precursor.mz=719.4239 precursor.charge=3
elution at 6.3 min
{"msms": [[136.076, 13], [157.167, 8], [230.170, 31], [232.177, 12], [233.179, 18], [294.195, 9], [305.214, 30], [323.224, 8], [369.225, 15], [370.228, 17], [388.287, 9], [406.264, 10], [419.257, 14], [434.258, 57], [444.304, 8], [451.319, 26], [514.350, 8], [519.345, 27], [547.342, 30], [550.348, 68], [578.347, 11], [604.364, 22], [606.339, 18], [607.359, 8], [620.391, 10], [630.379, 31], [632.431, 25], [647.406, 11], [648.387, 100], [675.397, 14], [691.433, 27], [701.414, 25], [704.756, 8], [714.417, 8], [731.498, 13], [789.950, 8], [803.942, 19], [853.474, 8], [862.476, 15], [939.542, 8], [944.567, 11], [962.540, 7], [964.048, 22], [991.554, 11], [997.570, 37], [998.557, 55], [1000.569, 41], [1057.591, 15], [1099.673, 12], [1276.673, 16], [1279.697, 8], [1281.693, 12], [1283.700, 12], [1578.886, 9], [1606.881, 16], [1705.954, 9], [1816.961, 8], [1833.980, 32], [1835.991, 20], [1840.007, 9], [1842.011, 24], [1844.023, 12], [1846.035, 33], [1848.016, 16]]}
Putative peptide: [TMTpro]-TLIVRPDNTYEVK[TMTpro]
Est. probability: 99%
Formula: C85[13C]14H164N20[15N]4O28; Calculated monoisotopic mass: 2155.2498 Da; Share of listed intensity explained: 25%; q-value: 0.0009; From protein: Calreticulin (CALR, P27797); Position in protein: 173-185; Organism: Homo sapiens; Stretches of unproven order: P6-D7, T9-E11
Fragment assignments:
136.076 → Y immonium
305.214 → cleaved tag
406.264 → b1
444.304 → b5 2+
451.319 → y1
519.345 → b2
550.348 → b7 2+
607.359 → b8 2+
632.431 → b3
731.498 → b4
803.942 → b11 2+
853.474 → b12 2+
1057.591 → y6
1099.673 → b7
1578.886 → a11
1606.881 → b11
1705.954 → b12

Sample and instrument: The sample material stems from Homo sapiens. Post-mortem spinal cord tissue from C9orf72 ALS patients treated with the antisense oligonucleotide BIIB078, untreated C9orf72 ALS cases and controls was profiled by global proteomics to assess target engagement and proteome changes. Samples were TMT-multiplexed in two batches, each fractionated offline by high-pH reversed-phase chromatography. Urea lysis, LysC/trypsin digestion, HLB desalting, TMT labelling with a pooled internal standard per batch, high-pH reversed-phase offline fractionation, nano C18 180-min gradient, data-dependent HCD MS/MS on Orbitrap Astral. Recorded for this sample: run type: fraction series; material: spinal cord tissue; extract: high-pH reversed-phase peptide fraction; fraction: 06. Protease: trypsin. Run on Orbitrap Astral, fragmented with HCD.